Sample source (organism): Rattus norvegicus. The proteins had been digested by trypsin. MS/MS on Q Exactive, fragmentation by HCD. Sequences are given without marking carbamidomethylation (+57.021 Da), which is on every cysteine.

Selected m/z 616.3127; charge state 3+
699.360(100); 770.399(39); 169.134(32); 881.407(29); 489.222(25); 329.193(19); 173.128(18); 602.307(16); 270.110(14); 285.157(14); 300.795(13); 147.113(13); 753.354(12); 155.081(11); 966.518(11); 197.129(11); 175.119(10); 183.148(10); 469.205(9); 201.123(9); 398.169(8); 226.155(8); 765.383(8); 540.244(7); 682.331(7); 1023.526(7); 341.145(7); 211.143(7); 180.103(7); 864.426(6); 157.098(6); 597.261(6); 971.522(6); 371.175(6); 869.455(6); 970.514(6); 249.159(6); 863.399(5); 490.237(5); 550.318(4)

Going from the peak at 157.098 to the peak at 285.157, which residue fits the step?
A difference of 128.059 is observed; it matches glutamine (Q), residue mass 128.059.

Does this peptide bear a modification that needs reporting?
No, none to report.

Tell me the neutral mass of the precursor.
Result 1845.916 Da; calc: (m/z − 1.00728) × 3.

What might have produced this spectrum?
VGQPGDAGAAGPVAPLCPGR - confident

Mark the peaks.
175.119,y1
329.193,y3
489.222,y4
602.307,y5
699.360,y6
770.399,y7
869.455,y8
966.518,y9
1023.526,y10
157.098,b2
285.157,b3
753.354,b9
881.407,b11
682.331,y6-NH3
863.399,b11-H2O
155.081,internal-PG
169.134,internal-PV-CO
183.148,internal-PL-CO
197.129,internal-PV
211.143,internal-PL
270.110,internal-PGD
341.145,internal-PGDA
371.175,internal-PLC
398.169,internal-QPGD
469.205,internal-PGDAGA